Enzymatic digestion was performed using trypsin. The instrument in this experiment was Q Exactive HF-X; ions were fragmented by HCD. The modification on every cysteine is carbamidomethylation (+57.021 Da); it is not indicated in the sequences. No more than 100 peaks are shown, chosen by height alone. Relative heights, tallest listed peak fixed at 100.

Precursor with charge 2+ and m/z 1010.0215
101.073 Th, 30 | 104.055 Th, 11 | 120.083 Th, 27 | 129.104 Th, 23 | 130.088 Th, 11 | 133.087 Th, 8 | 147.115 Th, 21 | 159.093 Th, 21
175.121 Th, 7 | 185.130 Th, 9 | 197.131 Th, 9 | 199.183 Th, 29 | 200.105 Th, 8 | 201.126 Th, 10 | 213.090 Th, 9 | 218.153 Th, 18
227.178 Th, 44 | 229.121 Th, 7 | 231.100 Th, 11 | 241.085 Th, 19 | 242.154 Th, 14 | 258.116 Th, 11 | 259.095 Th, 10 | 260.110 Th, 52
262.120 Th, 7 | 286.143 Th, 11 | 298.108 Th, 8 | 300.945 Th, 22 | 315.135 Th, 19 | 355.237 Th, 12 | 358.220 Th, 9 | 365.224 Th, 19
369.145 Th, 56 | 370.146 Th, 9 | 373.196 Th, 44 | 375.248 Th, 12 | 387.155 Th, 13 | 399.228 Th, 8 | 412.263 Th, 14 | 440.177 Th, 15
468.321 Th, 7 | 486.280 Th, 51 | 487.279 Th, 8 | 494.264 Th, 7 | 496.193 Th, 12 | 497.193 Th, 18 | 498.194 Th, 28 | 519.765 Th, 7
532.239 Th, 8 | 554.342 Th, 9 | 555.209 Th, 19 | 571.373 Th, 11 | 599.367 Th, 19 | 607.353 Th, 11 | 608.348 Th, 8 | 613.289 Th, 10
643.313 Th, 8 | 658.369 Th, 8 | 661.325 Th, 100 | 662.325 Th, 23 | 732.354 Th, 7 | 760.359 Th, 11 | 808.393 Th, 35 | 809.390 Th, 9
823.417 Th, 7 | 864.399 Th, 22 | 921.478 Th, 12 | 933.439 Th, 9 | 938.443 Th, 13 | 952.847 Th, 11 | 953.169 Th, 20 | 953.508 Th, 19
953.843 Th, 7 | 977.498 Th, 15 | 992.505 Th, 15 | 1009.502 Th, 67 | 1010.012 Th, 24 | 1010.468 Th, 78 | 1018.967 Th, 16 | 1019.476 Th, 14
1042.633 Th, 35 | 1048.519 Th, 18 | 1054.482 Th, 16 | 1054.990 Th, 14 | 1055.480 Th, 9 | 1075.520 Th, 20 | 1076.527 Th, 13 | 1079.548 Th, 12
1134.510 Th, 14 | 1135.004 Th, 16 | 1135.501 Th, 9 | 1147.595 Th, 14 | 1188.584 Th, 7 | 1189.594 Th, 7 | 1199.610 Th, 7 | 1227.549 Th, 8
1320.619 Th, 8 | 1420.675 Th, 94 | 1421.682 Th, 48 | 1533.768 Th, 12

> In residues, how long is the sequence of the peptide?
It contains 18 residues.

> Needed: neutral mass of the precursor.
In daltons, 2018.028, from (m/z − 1.00728) × 2.

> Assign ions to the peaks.
imm. Q: 101.073
imm. M: 104.055
imm. F: 120.083
y_1-H2O: 129.104
y_1-NH3: 130.088
y_1: 147.115
a_2: 199.183
b_2: 227.178
b_3: 358.220
IMQ internal: 373.196
b_4: 486.280
b_4 M+1: 487.279
a_5: 571.373
b_5: 599.367
PDESAL internal: 613.289
y_6-H2O: 643.313
y_6: 661.325
y_6 M+1: 662.325
y_7: 808.393
y_7 M+1: 809.390
y_8: 921.478
y_10: 1079.548
y_13: 1420.675
y_13 M+1: 1421.682
y_14: 1533.768

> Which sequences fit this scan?
LIMQLPDESALFPNDTSK
Confidence in the match: high